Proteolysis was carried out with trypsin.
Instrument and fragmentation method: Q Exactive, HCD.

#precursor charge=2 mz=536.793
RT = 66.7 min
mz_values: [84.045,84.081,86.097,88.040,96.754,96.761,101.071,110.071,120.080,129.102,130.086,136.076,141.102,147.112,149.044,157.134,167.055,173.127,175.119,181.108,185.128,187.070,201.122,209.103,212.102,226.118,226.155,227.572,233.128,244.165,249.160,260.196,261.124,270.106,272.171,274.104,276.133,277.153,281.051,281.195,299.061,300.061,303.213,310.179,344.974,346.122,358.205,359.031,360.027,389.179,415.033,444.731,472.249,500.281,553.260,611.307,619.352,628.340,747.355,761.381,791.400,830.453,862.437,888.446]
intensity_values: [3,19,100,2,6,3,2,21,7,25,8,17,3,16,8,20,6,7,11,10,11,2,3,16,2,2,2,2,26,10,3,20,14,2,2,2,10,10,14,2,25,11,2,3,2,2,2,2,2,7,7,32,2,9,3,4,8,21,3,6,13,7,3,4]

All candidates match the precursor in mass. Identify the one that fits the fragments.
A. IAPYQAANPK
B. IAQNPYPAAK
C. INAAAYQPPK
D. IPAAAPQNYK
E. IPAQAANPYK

A, that is, IAPYQAANPK.

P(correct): 0.99
Assigned peaks: 147.112 is y1; 244.165 is y2; 358.205 is y3; 500.281 is y5; 628.340 is y6; 791.400 is y7; 888.446 is y8; 444.731 is y8^2; 185.128 is b2; 129.102 is y1-H2O; 130.086 is y1-NH3; 226.155 is y2-H2O; 611.307 is y6-NH3; 157.134 is a2; 212.102 is internal NP; 233.128 is internal PY-CO; 261.124 is internal PY; 389.179 is internal PYQ; 84.045 is immonium Q-NH3; 84.081 is immonium K-NH3; 86.097 is immonium L/I; 101.071 is immonium Q; 136.076 is immonium Y